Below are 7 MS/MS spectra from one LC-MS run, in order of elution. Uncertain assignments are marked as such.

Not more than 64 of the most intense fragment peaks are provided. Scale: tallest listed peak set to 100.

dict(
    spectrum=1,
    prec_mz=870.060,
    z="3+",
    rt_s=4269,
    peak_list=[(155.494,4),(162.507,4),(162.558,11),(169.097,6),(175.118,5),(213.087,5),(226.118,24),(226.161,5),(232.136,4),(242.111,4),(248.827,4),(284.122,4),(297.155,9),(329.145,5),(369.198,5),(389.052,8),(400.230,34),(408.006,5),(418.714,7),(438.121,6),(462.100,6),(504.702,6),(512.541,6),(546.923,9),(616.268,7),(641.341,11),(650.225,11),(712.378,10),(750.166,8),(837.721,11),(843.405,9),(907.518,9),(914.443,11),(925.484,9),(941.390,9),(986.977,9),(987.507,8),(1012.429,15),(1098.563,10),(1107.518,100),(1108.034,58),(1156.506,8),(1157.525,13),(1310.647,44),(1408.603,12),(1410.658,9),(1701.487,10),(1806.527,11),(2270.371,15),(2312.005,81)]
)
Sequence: APQPGSPNYC[Carbamidomethyl]KPDALAMATAS[Phospho]PQR [strong, 85%] or APQPGSPNYC[Carbamidomethyl]KPDALAMAT[Phospho]ASPQR [very weak, 15%]
Formula: C107H171N32O38PS2; Measured neutral mass: 2607.158 Da
Fragment annotation (first sequence):
m/z 175.118: y1
m/z 400.230: y3
m/z 284.122: y4 2+
m/z 941.390: y8
m/z 1012.429: y9
m/z 1408.603: y13
m/z 2312.005: y21
m/z 1156.506: y21 2+
m/z 169.097: b2
m/z 297.155: b3
m/z 641.341: y6-H3PO4
m/z 712.378: y7-H3PO4
m/z 843.405: y8-H3PO4
m/z 914.443: y9-H3PO4
m/z 1107.518: y10-H2O
m/z 1098.563: y11-H3PO4
m/z 1310.647: y13-H3PO4
m/z 986.977: y18-H3PO4 2+
m/z 213.087: internal PD
m/z 226.118: internal PQ
m/z 242.111: internal PGS
m/z 616.268: internal PGSPNY

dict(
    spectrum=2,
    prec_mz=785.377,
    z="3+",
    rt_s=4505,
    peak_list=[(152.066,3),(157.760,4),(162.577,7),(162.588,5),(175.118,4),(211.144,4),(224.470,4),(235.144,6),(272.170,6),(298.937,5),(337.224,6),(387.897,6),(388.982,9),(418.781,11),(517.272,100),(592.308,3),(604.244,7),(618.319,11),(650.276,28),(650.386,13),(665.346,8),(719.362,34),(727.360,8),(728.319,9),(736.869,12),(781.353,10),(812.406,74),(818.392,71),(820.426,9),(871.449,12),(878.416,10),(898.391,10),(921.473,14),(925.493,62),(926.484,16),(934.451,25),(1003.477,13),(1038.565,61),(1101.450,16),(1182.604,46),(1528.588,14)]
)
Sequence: VAAHTANFLLNTS[Phospho]GGTTTPASSR [strong, 95%] or VAAHTANFLLNT[Phospho]SGGTTTPASSR [very weak, 5%]
Formula: C96H157N30O37P; Measured neutral mass: 2353.109 Da
Fragment annotation (first sequence):
m/z 175.118: y1
m/z 517.272: y5
m/z 618.319: y6
m/z 719.362: y7
m/z 820.426: y8
m/z 934.451: y10
m/z 1101.450: y11
m/z 665.346: b7
m/z 812.406: b8
m/z 925.493: b9
m/z 1038.565: b10
m/z 818.392: b16 2+
m/z 1003.477: b20 2+
m/z 650.276: y13-NH3 2+

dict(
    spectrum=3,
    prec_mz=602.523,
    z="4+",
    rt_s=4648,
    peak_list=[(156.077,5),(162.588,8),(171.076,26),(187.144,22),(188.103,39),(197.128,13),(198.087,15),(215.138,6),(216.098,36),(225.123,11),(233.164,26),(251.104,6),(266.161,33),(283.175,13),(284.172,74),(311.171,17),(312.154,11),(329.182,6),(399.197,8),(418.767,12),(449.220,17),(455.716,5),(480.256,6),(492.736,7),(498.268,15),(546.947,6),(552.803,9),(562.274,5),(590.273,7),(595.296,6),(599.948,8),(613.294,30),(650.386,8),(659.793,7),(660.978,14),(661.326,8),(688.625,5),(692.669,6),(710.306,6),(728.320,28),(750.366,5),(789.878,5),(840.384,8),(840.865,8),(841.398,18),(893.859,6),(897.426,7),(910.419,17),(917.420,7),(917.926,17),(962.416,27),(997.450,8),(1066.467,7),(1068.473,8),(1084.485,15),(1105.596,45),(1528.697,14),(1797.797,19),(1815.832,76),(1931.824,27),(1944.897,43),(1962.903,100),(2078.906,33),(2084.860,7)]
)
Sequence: NTLFGTFHVAHSSS[Phospho]LDDVDHK [strong, 90%] or NTLFGTFHVAHSS[Phospho]SLDDVDHK [very weak, 5%]
Formula: C102H152N29O37P; Measured neutral mass: 2406.063 Da
Fragment annotation (first sequence):
m/z 284.172: y2
m/z 399.197: y3
m/z 498.268: y4
m/z 613.294: y5
m/z 728.320: y6
m/z 841.398: y7
m/z 1931.824: y17
m/z 2078.906: y18
m/z 216.098: b2
m/z 329.182: b3
m/z 840.384: b15 2+
m/z 266.161: y2-H2O
m/z 480.256: y4-H2O
m/z 710.306: y6-H2O
m/z 910.419: y8-H3PO4
m/z 455.716: y8-H3PO4 2+
m/z 997.450: y9-H3PO4
m/z 1084.485: y10-H3PO4
m/z 198.087: b2-H2O
m/z 311.171: b3-H2O
m/z 312.154: b3-NH3
m/z 188.103: a2

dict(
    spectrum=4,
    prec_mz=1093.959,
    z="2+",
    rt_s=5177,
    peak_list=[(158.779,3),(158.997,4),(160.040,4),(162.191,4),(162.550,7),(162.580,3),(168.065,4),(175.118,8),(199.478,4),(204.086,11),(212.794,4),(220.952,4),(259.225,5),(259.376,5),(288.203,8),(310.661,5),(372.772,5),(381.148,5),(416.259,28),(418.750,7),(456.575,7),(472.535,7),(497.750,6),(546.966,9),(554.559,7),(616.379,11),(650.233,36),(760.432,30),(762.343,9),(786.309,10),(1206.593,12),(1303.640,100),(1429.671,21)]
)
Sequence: EWSEQGS[Phospho]PGGSNMGSTVQLR [strong, 90%]
Formula: C86H136N27O36PS; Measured neutral mass: 2185.903 Da
Fragment annotation:
m/z 175.118: y1
m/z 288.203: y2
m/z 416.259: y3
m/z 616.379: y5
m/z 760.432: y7
m/z 1206.593: y12
m/z 1303.640: y13
m/z 1429.671: y15-H3PO4
m/z 786.309: b7-H3PO4

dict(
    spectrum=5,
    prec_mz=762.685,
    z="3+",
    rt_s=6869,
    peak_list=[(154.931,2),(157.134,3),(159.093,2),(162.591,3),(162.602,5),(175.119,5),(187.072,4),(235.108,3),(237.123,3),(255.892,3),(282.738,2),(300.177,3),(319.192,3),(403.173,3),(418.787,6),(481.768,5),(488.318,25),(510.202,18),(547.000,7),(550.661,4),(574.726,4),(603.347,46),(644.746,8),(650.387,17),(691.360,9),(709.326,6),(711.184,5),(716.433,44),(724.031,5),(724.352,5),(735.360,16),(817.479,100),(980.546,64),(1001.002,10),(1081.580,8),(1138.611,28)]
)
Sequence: KRTS[Phospho]S[Phospho]IADEGTYTLDSIIR [weak, 50%] or KRT[Phospho]SS[Phospho]IADEGTYTLDSIIR [very weak, 25%] or KRT[Phospho]S[Phospho]SIADEGTYTLDSIIR [very weak, 25%]
Measured neutral mass: 2285.033 Da
Fragment annotation (first sequence):
m/z 175.119: y1
m/z 488.318: y4
m/z 603.347: y5
m/z 716.433: y6
m/z 817.479: y7
m/z 980.546: y8
m/z 1081.580: y9
m/z 1138.611: y10
m/z 510.202: b8 2+
m/z 574.726: b9 2+
m/z 481.768: y8-H2O 2+
m/z 735.360: b6-H3PO4
m/z 644.746: b11-H2O 2+
m/z 187.072: internal AD

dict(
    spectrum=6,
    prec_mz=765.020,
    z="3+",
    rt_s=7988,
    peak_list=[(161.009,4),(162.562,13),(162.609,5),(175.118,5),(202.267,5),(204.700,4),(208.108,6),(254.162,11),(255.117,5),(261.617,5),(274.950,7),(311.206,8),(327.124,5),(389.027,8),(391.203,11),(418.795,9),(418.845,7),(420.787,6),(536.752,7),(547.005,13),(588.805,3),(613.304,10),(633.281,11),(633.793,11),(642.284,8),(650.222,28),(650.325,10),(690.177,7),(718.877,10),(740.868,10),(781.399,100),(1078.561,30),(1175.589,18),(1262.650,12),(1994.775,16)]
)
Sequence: RPS[Phospho]VSLGSSS[Phospho]PPSLPAFAGYR [very weak, 10%] or RPSVS[Phospho]LGSSS[Phospho]PPSLPAFAGYR [very weak, 10%] or RPS[Phospho]VSLGSS[Phospho]SPPSLPAFAGYR [very weak, 10%] or RPSVSLGSS[Phospho]S[Phospho]PPSLPAFAGYR [very weak, 10%]
Measured neutral mass: 2292.038 Da
Fragment annotation (first sequence):
m/z 175.118: y1
m/z 613.304: y5
m/z 781.399: y7
m/z 391.203: y7 2+
m/z 1078.561: y10
m/z 254.162: b2

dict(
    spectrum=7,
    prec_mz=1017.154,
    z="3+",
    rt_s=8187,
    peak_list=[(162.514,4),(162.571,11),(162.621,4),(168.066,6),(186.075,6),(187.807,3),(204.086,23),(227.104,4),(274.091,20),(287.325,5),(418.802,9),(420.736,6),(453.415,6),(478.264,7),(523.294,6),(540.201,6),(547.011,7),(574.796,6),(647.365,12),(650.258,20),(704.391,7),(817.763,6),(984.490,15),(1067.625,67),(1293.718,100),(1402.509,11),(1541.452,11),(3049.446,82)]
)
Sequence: DDLS[Phospho]DRSDDGFVLAGLPEPPKPVAPSFK [very weak, 35%] or DDLSDRS[Phospho]DDGFVLAGLPEPPKPVAPSFK [very weak, 20%]
Measured neutral mass: 3048.440 Da
Fragment annotation (first sequence):
m/z 478.264: y4
m/z 1067.625: y10
m/z 1293.718: y12
m/z 647.365: y12 2+
m/z 1402.509: b12
m/z 984.490: precursor-H3PO4 3+
m/z 3049.446: precursor
m/z 227.104: internal PE

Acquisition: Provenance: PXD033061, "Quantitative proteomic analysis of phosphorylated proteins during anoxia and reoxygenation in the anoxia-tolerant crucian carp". The sample is from Carassius carassius. Brain tissue lysed, acetone-precipitated, reduced, alkylated and trypsin-digested; phosphopeptides enriched on TiO2; nano-LC C18 50 cm, 180 min gradient; Q Exactive data-dependent top-10 HCD, label-free quantitation. Conditions of this sample: material: brain; extract: phosphopeptides (TiO2 enrichment). Proteins were cut into peptides with trypsin. For these measurements the instrument was Q Exactive.